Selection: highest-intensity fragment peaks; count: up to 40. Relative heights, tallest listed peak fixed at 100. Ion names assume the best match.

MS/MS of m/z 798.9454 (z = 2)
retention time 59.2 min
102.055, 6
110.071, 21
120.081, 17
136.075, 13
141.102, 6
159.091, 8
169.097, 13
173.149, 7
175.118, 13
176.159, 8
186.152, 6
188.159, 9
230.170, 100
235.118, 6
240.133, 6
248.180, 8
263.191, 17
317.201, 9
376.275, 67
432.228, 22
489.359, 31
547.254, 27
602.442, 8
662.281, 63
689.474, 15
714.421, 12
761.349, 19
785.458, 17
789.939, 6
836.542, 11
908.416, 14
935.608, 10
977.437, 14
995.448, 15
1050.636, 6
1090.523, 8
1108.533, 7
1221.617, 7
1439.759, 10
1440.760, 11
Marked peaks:
mz,ion
376.28,y1 +K[TMT6plex]
489.36,y2 +I
602.44,y3 +I
689.47,y4 +S
836.54,y5 +F
935.61,y6 +V
1050.64,y7 +D
317.20,b1 +[TMT6plex]-S
432.23,b2 +D
547.25,b3 +D
662.28,b4 +D
761.35,b5 +V
908.42,b6 +F
995.45,b7 +S
1108.53,b8 +I
1221.62,b9 +I
977.44,b7-H2O
1090.52,b8-H2O
789.94,parent-H2O(2+)
120.08,F immonium
230.17,tag ion
Best hit: [TMT6plex]-SDDDVFSIIK[TMT6plex]
Confidence: 0.99
Lower-ranked matches: none
Elemental formula: C66[13C]8H119N13[15N]2O23
Precursor mass error: -3.1 ppm
Share of listed intensity explained: 71%
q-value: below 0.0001
Protein's organism: Mus musculus
Order taken from the database: none

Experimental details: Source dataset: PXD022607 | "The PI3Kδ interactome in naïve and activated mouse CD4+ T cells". This one is from Mus musculus. Recorded for this sample: material: CD4+ T cell blasts; extract: streptavidin affinity purification; mixed: p110δ-AviTag vs control pull-down, unstimulated vs TCR-stimulated. Protein digestion was performed with trypsin. Acquisition details: instrument Q Exactive Plus, fragmentation HCD.